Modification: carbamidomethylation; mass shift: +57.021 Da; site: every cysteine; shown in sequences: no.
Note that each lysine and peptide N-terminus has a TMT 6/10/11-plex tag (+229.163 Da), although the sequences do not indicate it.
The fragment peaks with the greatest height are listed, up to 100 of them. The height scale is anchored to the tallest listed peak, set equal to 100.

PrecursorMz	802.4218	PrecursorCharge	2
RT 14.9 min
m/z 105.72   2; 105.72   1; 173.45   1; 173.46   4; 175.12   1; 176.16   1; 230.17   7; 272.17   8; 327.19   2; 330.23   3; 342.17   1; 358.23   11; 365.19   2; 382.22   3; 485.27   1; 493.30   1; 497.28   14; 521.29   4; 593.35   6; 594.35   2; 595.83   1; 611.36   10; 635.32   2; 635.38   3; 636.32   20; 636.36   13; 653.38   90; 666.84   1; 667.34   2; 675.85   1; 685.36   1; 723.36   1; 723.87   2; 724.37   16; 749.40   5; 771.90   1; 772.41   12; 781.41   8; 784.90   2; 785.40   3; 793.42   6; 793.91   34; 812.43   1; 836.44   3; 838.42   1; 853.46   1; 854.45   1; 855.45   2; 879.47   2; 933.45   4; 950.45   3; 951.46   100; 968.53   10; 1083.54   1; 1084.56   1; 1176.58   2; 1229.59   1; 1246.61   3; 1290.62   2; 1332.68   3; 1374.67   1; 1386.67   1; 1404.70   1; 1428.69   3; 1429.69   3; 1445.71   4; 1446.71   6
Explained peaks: y1 +R 175.12 | y2 +P 272.17 | y5 +PQR 653.38 | y5++ 327.19 | y7 +SD 855.45 | y8 +I 968.53 | y10 +YD 1246.61 | b1 +Q 358.23 | b2 +Y 521.29 | b3 +D 636.32 | b4 +I 749.40 | b5 +S 836.44 | b6 +D 951.46 | b8 +PQ 1176.58 | b9 +R 1332.68 | b9++ 666.84 | y5-NH3 636.36 | y7-NH3 838.42 | y10-NH3 1229.59 | b6-H2O 933.45 | a1 330.23 | a2 493.30 | precursor-H2O++ 793.42 | precursor-NH3++ 793.91 | int(PQR) 382.22 | whole tag 230.17 | b9++ iso1 667.34
Best hit: QYDISDPQRPR
Chance of being right: 0.99
Modifications: only the fixed ones; Theoretical neutral mass: 1602.8317 Da; Bond coverage: 9 of 10; Taxon: Homo sapiens; Measured neutral mass: 1602.829 Da

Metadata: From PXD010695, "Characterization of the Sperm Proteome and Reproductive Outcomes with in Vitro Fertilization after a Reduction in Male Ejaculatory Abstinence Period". The origin of the sample is Homo sapiens. The sample: material: sperm from semen; clinical group: normal. enzyme=trypsin. MS instrument: Orbitrap Fusion | fragmentation: HCD.